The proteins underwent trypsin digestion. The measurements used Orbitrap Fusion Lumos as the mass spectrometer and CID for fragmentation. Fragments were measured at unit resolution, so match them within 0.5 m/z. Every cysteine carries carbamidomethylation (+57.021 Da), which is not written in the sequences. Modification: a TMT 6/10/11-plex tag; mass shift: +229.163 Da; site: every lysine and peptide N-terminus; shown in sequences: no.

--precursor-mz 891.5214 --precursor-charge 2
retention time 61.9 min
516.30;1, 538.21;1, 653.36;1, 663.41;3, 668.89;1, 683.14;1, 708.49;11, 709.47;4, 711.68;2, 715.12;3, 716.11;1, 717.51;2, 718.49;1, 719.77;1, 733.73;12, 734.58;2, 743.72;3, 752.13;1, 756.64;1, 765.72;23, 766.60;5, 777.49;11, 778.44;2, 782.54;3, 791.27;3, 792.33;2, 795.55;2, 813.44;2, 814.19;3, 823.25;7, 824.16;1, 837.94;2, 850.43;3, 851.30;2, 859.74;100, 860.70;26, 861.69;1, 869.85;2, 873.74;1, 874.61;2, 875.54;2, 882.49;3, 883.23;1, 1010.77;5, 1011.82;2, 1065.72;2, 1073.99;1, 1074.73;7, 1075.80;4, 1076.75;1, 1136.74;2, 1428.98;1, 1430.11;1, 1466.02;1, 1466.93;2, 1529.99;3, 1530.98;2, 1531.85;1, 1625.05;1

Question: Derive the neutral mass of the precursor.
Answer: That works out to 1781.028 Da: (m/z − 1.00728) × 2.

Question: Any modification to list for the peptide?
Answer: Yes. Reportable: oxidation on M2.

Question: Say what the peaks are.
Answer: [(708.49, "y7"), (1074.73, "b6"), (715.12, "b10(2+)"), (1529.99, "b11"), (765.72, "b11(2+)"), (814.19, "b12(2+)"), (882.49, "p-H2O(2+)"), (709.47, "y7 iso1"), (1075.80, "b6 iso1"), (1530.98, "b11 iso1")]

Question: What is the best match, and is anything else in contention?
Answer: GM(ox)VLAKPGSITPH
Chance of being right: 99%
Could also be: none in contention

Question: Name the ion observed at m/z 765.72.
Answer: You are looking at b11(2+) at m/z 765.72, which corresponds to the first 11 residues (GMVLAKPGSIT), charge 2+.

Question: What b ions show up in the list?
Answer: b6, b10, b11 and b12.

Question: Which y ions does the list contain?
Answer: y7.